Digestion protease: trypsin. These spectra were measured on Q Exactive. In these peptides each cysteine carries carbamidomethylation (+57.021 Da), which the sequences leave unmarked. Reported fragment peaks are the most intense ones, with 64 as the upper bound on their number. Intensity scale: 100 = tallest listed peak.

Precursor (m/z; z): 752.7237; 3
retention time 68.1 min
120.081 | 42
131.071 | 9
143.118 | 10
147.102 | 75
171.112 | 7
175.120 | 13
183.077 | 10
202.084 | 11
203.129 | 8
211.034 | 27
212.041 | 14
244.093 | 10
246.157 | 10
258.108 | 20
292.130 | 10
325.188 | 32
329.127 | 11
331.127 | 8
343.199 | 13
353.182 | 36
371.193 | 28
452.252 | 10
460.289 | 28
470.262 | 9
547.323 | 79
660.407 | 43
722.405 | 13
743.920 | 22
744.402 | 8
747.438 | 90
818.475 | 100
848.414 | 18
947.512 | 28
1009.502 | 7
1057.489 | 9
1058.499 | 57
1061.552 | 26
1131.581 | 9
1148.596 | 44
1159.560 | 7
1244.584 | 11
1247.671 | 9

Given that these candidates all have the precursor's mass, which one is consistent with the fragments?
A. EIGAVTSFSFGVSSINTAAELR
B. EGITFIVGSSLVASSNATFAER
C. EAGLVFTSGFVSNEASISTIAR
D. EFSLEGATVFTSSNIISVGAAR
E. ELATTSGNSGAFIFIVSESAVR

Result: C, EAGLVFTSGFVSNEASISTIAR. The matched b and y ions number 4 for A, 1 for B, 15 for C, 2 for D and 1 for E.

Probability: 0.99
Assignments:
818.48  y8
747.44  y7
547.32  y5
1148.60  y11
660.41  y6
120.08  immonium F
353.18  b4-18
947.51  y9
460.29  y4
371.19  b4
1061.55  y10
258.11  b3
343.20  a4
175.12  y1
202.08  internal-SN
246.16  y2
452.25  b5-18
244.09  internal-NE
183.08  b2-18
292.13  internal-SGF
143.12  internal-GL-28
1247.67  y12
470.26  b5
331.13  internal-SNE
1009.50  b10
171.11  internal-GL